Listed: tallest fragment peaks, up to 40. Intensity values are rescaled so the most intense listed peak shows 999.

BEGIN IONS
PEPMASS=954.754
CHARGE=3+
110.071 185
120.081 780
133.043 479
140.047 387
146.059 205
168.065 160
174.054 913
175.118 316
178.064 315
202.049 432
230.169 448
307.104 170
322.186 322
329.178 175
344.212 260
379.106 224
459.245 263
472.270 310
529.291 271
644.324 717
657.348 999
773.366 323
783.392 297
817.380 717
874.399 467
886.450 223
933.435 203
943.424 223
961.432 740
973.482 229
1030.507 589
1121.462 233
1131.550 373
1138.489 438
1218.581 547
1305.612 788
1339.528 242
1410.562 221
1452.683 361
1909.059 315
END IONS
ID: (tmt)-NQGQC(cam)GSC(cam)W(diox)AFSSTGSLEGQHFR
Assignment confidence: 0.90
Mods: a TMT 6/10/11-plex tag on the N-terminus, carbamidomethylation on C5, carbamidomethylation on C8 and dioxidation on W9
Formula: C116[13C]4H177N36[15N]O41S2
Matched intensity: 76%
Backbone bonds with an ion: 21 of 22
Protein's organism: Nematostella vectensis
Identified fragments: 657.348 b4, 1305.612 y12, 120.081 imm F, 961.432 b7, 644.324 y5, 817.380 b5, 1030.507 y9, 1218.581 y11, 133.043 imm C(cam), 874.399 b6, 230.169 tag ion, 1131.550 y10, 1452.683 y13, 773.366 y6, 322.186 y2, 175.118 y1, 472.270 b2, 529.291 b3, 459.245 y3, 344.212 b1, 1339.528 b9, 1121.462 b8, 973.482 y8, 379.106 int(C(cam)W(diox)), 886.450 y7, 943.424 b7-H2O, 1410.562 b10, 933.435 a7, 110.071 imm H

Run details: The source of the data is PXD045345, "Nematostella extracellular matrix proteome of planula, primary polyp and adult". Taxon: Nematostella vectensis. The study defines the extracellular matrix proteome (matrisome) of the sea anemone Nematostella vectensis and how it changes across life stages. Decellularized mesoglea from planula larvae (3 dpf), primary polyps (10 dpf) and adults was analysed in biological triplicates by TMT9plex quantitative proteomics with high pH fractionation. Recorded for this sample: material: decellularized mesoglea (extracellular matrix). Cleaved with trypsin. Source instrument: Q Exactive.